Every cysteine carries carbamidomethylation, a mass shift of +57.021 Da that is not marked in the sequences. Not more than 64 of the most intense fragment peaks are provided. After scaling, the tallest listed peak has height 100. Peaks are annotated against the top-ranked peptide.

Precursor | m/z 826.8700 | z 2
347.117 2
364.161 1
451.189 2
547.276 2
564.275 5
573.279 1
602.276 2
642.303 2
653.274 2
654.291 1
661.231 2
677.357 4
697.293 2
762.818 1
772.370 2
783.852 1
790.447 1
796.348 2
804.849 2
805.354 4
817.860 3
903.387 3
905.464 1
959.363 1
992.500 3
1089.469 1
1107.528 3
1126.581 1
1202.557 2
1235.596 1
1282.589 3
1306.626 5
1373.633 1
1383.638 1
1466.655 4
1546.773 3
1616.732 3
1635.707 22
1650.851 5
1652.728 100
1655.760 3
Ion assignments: 364.161 [y3 +CGK] | 451.189 [y4 +S] | 564.275 [y5 +L] | 677.357 [y6 +L] | 790.447 [y7 +I] | 905.464 [y8 +D] | 992.500 [y9 +S] | 1107.528 [y10 +D] | 1235.596 [y11 +Q] | 1306.626 [y12 +A] | 1466.655 [y13 +C] | 347.117 [b2 +WC] | 661.231 [b5 +AQD] | 1089.469 [b9] | 1202.557 [b10 +L] | 959.363 [b8-17] | 817.860 [precursor-18^2] | 1652.728 [precursor]
Sequence: WCAQDSDILLSCGK
Estimated confidence: firm
Not ruled out: n/a
Elemental formula: C69H109N19O24S2
Precursor error: -4.8 ppm
Explained intensity: 67%
Backbone bonds with an ion: 11 of 13
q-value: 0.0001
Protein's organism: Periconia digitata
Neutral mass: 1651.725 Da
Specificity: one end was not made by the enzyme
Order not shown by the fragments: C12-K14

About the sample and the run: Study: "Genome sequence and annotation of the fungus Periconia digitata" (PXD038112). The specimen is from Periconia digitata. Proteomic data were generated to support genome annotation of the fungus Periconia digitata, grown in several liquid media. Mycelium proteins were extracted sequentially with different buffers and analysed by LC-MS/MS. Recorded for this sample: strain: Y3 (CNCM I-4278); material: mycelium. Enzyme: trypsin. Instrument = timsTOF Pro.